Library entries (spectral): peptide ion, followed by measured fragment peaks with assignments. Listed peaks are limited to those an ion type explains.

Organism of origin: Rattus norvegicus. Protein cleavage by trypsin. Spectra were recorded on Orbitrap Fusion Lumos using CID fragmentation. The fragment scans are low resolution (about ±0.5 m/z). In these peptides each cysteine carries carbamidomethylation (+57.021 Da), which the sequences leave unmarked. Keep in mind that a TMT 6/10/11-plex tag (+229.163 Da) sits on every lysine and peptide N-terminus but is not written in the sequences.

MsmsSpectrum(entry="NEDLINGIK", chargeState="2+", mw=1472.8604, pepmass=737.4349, mz=np.array([344.19, 376.27, 473.23, 489.37, 546.42, 547.34, 588.31, 643.36, 660.45, 701.32, 702.28, 728.31, 773.40, 814.43, 869.44, 886.58, 928.40, 985.45, 1001.65, 1098.53, 1130.69]), RelativeIntensity=np.array([9, 33, 21, 9, 22, 9, 100, 9, 40, 31, 11, 42, 16, 28, 8, 86, 23, 15, 27, 20, 12]), ann=["b1", "y1", "b2", "y2", "y3", "y3 isotope", "b3", "y4-NH3", "y4", "b4", "b4 isotope", "parent-H2O^2+", "y5", "b5", "y6-NH3", "y6", "b6", "b7", "y7", "b8", "y8"])
Estimated confidence: 99%

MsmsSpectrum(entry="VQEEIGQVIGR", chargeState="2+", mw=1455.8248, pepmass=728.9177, mz=np.array([301.21, 329.20, 457.24, 586.28, 629.39, 715.38, 716.52, 720.05, 742.46, 828.47, 871.40, 885.51, 1000.51, 1013.60, 1110.55, 1112.67, 1128.63, 1225.72, 1282.74]), RelativeIntensity=np.array([15, 25, 18, 37, 28, 74, 16, 100, 34, 31, 30, 19, 26, 30, 25, 37, 50, 14, 19]), ann=["a1", "b1", "b2", "b3", "y6", "b4", "b4 isotope", "parent-H2O^2+", "y7", "b5", "y8", "b6", "y9", "b7", "y10-H2O", "b8", "y10", "b9", "b10"])
Estimated confidence: 99%